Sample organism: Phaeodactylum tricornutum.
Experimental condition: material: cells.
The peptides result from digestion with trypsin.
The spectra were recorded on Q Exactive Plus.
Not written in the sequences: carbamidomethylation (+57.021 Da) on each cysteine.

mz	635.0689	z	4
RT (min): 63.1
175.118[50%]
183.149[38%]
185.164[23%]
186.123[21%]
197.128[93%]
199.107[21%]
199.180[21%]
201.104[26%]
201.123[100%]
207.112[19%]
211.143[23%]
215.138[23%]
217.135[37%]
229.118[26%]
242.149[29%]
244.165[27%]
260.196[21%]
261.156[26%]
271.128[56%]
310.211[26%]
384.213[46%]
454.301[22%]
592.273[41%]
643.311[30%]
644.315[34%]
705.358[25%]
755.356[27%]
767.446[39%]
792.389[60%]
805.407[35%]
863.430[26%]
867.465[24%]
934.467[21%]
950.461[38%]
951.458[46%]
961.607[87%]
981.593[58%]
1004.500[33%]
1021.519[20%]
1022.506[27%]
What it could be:
1. SITPMGGFVHYGEVKEDWLMLK [60%]
Peak identities: y2 260.196, y7 934.467, y17²⁺ 1004.500, b2 201.123
Probably co-isolated: IGVAGQALGIASASIDCAVK, 3+, precursor 634.34. Ions: y5 592.273, y6 705.358, y7 792.389, y8 863.430, y9 950.461